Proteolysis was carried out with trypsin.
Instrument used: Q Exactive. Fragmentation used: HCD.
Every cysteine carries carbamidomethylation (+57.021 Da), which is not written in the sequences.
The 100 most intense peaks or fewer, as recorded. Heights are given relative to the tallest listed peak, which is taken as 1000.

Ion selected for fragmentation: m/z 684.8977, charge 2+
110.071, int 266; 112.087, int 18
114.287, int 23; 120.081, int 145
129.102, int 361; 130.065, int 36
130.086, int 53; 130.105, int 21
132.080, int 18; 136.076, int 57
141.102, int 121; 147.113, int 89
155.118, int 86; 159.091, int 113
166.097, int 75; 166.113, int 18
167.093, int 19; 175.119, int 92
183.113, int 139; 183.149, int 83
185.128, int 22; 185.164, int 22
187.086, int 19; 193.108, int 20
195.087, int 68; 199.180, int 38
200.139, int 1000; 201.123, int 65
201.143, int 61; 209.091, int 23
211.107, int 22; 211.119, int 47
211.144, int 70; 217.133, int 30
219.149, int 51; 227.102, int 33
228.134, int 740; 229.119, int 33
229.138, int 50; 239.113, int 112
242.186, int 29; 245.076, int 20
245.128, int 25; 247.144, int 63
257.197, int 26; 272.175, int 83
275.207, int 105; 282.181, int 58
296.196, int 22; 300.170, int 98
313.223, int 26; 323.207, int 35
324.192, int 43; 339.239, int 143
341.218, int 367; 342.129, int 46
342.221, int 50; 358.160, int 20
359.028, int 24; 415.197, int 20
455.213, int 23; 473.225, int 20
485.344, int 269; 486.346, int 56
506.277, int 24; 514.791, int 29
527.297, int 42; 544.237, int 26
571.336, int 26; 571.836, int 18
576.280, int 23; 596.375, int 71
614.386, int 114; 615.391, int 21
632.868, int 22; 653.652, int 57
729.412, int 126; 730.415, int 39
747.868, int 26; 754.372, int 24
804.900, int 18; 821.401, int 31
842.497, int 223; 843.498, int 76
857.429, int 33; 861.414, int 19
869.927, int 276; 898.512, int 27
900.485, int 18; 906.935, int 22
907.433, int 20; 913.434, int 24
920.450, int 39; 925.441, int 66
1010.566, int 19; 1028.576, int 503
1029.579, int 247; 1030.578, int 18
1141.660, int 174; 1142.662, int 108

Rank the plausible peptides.
NLIWLDEPIKK
Certainty: near certain, 99%

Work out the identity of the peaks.
y1-H2O = 129.102; y1-NH3 = 130.086; y1-H2O isotope = 130.105; y1 = 147.113; immonium W = 159.091; internal PI-CO = 183.149; a2 = 200.139; internal LD-CO = 201.123; a2 isotope = 201.143; internal EP-H2O = 209.091; b2-NH3 = 211.107; internal PI = 211.144; internal EP = 227.102; b2 = 228.134; internal LD = 229.119; b2 isotope = 229.138; internal IK = 242.186; internal DE = 245.076; y2-H2O = 257.197; internal IW-CO = 272.175; y2 = 275.207; internal IW = 300.170; a3 = 313.223; b3-H2O = 323.207; b3-NH3 = 324.192; internal PIK = 339.239; b3 = 341.218; internal DEP = 342.129; b3 isotope = 342.221; internal LDE = 358.160; internal WLD = 415.197; internal LDEP = 455.213; y4 = 485.344; y4 isotope = 486.346; y8-NH3 2+ = 506.277; y8 2+ = 514.791; b4 = 527.297; internal WLDE = 544.237; y9 2+ = 571.336; y9 2+ isotope = 571.836; y5-H2O = 596.375; y5 = 614.386; y5 isotope = 615.391; y6 = 729.412; y6 isotope = 730.415; y7 = 842.497; y7 isotope = 843.498; y8-H2O = 1010.566; y8 = 1028.576; y8 isotope = 1029.579; y8 2nd isotope = 1030.578; y9 = 1141.660; y9 isotope = 1142.662

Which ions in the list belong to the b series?
b2, b3 and b4.

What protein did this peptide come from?
LarA-like N-terminal domain-containing protein (Cst_c25250, L7VRR9, Thermoclostridium stercorarium), residues 275 to 285.

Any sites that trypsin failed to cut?
Missed cleavage count: 1; located after K10.